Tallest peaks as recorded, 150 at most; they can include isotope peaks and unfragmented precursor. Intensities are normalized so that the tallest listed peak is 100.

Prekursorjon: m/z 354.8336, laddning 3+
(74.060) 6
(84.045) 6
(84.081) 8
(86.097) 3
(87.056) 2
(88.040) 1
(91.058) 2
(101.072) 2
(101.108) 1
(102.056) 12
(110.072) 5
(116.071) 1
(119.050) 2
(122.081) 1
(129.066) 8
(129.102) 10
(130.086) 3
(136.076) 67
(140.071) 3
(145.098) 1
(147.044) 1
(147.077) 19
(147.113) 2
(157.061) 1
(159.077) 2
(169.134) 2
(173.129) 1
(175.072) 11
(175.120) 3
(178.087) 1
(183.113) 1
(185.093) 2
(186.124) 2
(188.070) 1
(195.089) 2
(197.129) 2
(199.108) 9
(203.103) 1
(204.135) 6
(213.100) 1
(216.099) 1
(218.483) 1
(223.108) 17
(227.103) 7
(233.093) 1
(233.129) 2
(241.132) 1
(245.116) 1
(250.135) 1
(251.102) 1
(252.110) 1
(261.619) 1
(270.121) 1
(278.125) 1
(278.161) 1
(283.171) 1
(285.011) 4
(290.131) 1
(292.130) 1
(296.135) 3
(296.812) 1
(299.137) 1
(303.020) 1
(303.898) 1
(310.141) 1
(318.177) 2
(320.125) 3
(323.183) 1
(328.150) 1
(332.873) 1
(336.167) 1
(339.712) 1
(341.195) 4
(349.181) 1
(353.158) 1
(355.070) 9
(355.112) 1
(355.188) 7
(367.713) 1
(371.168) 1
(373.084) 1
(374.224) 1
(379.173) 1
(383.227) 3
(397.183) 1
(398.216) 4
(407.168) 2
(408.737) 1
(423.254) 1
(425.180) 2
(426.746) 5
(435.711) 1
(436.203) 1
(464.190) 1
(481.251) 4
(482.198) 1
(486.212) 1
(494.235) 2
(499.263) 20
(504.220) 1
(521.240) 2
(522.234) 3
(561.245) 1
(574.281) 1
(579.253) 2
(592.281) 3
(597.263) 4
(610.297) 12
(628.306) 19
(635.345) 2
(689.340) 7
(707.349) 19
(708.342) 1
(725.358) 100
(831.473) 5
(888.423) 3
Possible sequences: {"SSYPETGHGK": 0.99}
Elemental formula: C45H67N13O17
Calculated mass: 1061.4778 Da
Precursor mass error: +1.1 ppm
Cleavages seen: 8 of 9
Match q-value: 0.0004
Organism: Homo sapiens
Precursor neutral mass: 1061.479 Da
Ion assignments: 147.113 is y1; 74.060 is y1++; 204.135 is y2; 341.195 is y3; 398.216 is y4; 499.263 is y5; 250.135 is y5++; 628.306 is y6; 725.358 is y7; 888.423 is y8; 296.812 is y8+++; 175.072 is b2; 129.102 is y1-H2O; 130.086 is y1-NH3; 186.124 is y2-H2O; 323.183 is y3-H2O; 481.251 is y5-H2O; 241.132 is y5-H2O++; 610.297 is y6-H2O; 707.349 is y7-H2O; 435.711 is y8-H2O++; 436.203 is y8-NH3++; 157.061 is b2-H2O; 320.125 is b3-H2O; 147.077 is a2; 310.141 is a3; 159.077 is internal TG; 195.089 is internal GH; 199.108 is internal PE-CO; 223.108 is internal SY-CO; 227.103 is internal PE; 233.093 is internal SY-H2O; 251.102 is internal SY; 252.110 is internal GHG; 278.125 is internal TGH-H2O; 296.135 is internal TGH; 328.150 is internal PET; 353.158 is internal TGHG; 425.180 is internal ETGH; 522.234 is internal PETGH; 579.253 is internal PETGHG; 84.045 is immonium E-H2O; 84.081 is immonium K-NH3; 101.108 is immonium K; 102.056 is immonium E; 110.072 is immonium H; 136.076 is immonium Y

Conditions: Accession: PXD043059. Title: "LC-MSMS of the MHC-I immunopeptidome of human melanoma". Sampled organism(s): Homo sapiens. Sample conditions: extract: MHC class I immunoprecipitated peptides. No protease was used to prepare these peptides. Tandem mass spectra were obtained on orbitrap.